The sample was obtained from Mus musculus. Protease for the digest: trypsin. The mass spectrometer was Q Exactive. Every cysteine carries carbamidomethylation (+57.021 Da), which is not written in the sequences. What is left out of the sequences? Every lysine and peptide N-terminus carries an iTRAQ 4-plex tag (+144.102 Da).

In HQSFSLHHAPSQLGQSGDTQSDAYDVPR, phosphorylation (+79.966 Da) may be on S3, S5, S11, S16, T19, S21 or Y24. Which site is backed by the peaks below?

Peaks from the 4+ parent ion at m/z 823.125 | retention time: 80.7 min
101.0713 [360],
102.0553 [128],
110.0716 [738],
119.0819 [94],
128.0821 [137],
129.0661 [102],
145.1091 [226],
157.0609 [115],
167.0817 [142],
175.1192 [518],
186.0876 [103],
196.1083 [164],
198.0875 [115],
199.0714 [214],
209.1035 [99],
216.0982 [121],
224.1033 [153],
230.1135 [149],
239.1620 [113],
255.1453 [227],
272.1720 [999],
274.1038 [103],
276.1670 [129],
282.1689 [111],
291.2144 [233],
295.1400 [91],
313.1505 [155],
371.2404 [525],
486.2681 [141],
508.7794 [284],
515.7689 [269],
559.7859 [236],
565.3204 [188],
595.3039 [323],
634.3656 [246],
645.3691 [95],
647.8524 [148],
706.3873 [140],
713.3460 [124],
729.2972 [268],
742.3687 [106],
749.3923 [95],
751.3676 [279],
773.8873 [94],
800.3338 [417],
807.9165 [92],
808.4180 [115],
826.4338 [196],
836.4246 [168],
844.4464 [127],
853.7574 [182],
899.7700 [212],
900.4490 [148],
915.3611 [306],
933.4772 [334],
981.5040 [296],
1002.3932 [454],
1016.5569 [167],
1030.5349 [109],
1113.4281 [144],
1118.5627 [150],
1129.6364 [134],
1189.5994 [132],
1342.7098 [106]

The modification sits at Y24, so the peptide is HQSFSLHHAPSQLGQSGDTQSDAY(+79.97)DVPR. Checked against y(5) at 729.2972, y(6) at 800.3338 and y(7) at 915.3611: Y24 fits, no fit for S21. y(6) at 800.3338, y(7) at 915.3611 and y(8) at 1002.3932 will fit Y24 but will not fit T19. The evidence from y(6) at 800.3338, y(7) at 915.3611 and y(8) at 1002.3932 fits Y24 and not S16.

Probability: 0.99
Labelled peaks: 101.0713 -> Imm-Q, 110.0716 -> Imm-H, 145.1091 -> whole tag, 175.1192 -> y(1), 186.0876 -> int. GQ, 198.0875 -> int. QS-H2O, 209.1035 -> int. HA, 216.0982 -> int. QS, 230.1135 -> int. TQ, 255.1453 -> y(2)-NH3, 272.1720 -> y(2), 274.1038 -> int. GDT, 282.1689 -> b(1), 295.1400 -> int. PSQ-H2O, 313.1505 -> int. PSQ, 371.2404 -> y(3), 486.2681 -> y(4), 559.7859 -> b(8)++, 595.3039 -> b(9)++, 713.3460 -> b(5)-H2O, 729.2972 -> y(5), 742.3687 -> b(12)-H2O++, 800.3338 -> y(6), 807.9165 -> b(13)++, 808.4180 -> b(13)++ iso1, 826.4338 -> b(6)-H2O, 836.4246 -> b(14)++, 844.4464 -> b(6), 900.4490 -> b(15)++, 915.3611 -> y(7), 981.5040 -> b(7), 1002.3932 -> y(8), 1113.4281 -> y(9)-NH3, 1118.5627 -> b(8), 1189.5994 -> b(9)